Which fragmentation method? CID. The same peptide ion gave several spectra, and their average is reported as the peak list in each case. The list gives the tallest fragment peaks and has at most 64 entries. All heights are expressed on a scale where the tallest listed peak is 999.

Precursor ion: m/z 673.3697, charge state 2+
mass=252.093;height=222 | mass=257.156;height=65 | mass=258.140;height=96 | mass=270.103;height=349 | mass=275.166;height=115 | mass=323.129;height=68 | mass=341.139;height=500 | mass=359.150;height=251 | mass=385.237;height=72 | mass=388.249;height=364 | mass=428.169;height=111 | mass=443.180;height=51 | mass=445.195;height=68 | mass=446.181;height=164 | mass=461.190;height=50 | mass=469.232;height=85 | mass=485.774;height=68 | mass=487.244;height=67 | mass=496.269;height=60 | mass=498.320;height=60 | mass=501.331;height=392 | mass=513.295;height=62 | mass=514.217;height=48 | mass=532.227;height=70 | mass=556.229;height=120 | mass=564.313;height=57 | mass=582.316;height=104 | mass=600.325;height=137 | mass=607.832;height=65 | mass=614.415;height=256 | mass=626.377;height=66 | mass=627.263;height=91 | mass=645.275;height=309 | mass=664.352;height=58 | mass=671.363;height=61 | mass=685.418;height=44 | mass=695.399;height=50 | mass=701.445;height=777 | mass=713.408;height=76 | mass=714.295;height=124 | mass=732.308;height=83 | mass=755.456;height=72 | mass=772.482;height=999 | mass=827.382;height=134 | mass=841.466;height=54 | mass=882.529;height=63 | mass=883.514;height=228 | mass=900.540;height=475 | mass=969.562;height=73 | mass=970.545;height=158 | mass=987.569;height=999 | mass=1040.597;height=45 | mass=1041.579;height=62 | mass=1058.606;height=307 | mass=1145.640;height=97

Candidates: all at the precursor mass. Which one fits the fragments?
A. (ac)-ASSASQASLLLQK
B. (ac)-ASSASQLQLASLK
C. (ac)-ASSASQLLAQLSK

(ac)-ASSASQASLLLQK, choice A. Matching the b and y ions to the spectrum gives 14 for A, 7 for B and 7 for C.

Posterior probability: 99%
Ion assignments: 275.166 y_2; 388.249 y_3; 501.331 y_4; 614.415 y_5; 701.445 y_6; 772.482 y_7; 900.540 y_8; 987.569 y_9; 1058.606 y_10; 1145.640 y_11; 359.150 b_4; 446.181 b_5; 645.275 b_7; 732.308 b_8; 257.156 y_2-H2O; 258.140 y_2-NH3; 755.456 y_7-NH3; 882.529 y_8-H2O; 883.514 y_8-NH3; 969.562 y_9-H2O; 970.545 y_9-NH3; 485.774 y_9-NH3^2; 1040.597 y_10-H2O; 1041.579 y_10-NH3; 564.313 y_11-H2O^2; 607.832 y_12-H2O^2; 270.103 b_3-H2O; 341.139 b_4-H2O; 428.169 b_5-H2O; 556.229 b_6-H2O; 627.263 b_7-H2O; 714.295 b_8-H2O; 827.382 b_9-H2O; 664.352 prec-H2O^2; 385.237 internal ASLL